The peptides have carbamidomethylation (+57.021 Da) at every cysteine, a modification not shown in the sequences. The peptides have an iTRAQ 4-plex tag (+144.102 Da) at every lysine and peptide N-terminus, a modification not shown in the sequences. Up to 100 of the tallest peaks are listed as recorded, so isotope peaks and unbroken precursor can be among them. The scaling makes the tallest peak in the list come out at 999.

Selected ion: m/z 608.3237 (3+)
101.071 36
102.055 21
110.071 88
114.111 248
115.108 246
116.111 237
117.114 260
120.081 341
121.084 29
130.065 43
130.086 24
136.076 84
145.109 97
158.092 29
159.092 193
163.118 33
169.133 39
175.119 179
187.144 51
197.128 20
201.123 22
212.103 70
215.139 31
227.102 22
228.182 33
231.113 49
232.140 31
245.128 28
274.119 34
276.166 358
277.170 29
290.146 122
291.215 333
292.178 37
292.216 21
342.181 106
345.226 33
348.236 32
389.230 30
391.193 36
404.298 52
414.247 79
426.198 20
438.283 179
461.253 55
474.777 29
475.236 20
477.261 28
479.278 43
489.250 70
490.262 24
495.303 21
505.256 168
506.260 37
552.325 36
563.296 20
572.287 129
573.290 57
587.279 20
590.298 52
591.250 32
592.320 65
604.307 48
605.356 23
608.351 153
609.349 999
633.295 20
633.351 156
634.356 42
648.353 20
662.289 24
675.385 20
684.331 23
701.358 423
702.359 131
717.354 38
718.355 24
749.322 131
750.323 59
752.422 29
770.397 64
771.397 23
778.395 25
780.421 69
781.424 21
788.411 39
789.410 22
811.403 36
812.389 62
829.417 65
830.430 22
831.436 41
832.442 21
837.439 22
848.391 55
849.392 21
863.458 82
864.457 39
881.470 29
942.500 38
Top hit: FPPFFTLQPNVDTR (prob. 0.99)
Mods: only the fixed ones
Calculated mass: 1821.9536 Da
Mass error: -2.3 ppm
Explained intensity: 47%
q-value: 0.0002
Taxon: Mus musculus
Measured neutral mass: 1821.949 Da
Order not fixed by the main ion series: P3-F4
Marked peaks: 101.071 (immonium Q) | 114.111 (reporter ion) | 115.108 (reporter ion) | 116.111 (reporter ion) | 117.114 (reporter ion) | 120.081 (immonium F) | 121.084 (immonium F iso1) | 145.109 (intact tag) | 158.092 (y1-17) | 175.119 (y1) | 276.166 (y2) | 277.170 (y2 iso1) | 292.178 (b1) | 342.181 (y6-18(2+)) | 389.230 (b2) | 391.193 (y3) | 426.198 (int. PNVD) | 489.250 (int. PPFF) | 490.262 (y4) | 587.279 (y5-17) | 590.298 (int. PPFFT) | 604.307 (y5) | 605.356 (a4) | 633.351 (b4) | 634.356 (b4 iso1) | 684.331 (y6-17) | 701.358 (y6) | 702.359 (y6 iso1) | 752.422 (a5) | 780.421 (b5) | 781.424 (b5 iso1) | 811.403 (y7-18) | 812.389 (y7-17) | 829.417 (y7) | 863.458 (b6-18) | 864.457 (b6-18 iso1) | 881.470 (b6) | 942.500 (y8)

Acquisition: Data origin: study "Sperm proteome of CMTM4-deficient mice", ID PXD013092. Sample from Mus musculus. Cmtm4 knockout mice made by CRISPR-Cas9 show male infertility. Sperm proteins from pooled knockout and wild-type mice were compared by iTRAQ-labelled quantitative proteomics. Sample details: material: sperm; itraq mix: Cmtm4 knockout and wild type. Enzyme: trypsin. Spectra were acquired on Q Exactive.